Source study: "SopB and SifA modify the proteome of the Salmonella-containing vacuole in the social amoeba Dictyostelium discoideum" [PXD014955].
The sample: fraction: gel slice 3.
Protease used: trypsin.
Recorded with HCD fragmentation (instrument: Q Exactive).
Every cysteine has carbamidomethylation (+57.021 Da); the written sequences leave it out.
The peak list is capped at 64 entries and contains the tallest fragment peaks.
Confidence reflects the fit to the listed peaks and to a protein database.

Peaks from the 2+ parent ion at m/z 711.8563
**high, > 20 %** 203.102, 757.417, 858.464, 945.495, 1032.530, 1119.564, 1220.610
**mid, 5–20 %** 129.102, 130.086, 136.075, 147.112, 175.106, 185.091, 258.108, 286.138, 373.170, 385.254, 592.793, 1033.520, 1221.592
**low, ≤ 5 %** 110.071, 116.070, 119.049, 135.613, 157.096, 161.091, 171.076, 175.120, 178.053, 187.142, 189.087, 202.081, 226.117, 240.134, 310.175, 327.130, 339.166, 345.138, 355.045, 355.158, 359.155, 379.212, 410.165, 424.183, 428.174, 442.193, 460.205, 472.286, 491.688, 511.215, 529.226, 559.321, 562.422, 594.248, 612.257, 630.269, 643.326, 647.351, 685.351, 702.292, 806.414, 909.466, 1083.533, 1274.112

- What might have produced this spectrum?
  TTTSSSTPTSSPLR
Probability correct: 0.99

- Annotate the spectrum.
  int. TS-28: 161.091
int. TS-18: 171.076
a2: 175.106
y1: 175.120
b2-18: 185.091
int. TS: 189.087
b2: 203.102
b3-18: 286.138
b4-18: 373.170
y7^2: 379.212
y3: 385.254
b5-18: 460.205
y4: 472.286
y5: 559.321
y7: 757.417
y8: 858.464
y9: 945.495
y10: 1032.530
y11: 1119.564
y12: 1220.610

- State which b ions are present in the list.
  b2.

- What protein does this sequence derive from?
  Ras guanine nucleotide exchange factor glfB-like C-terminal domain-containing protein (DDB_G0282471, Q54SH1, Dictyostelium discoideum), residues 335 to 348.

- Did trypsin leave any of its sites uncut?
  The peptide contains none.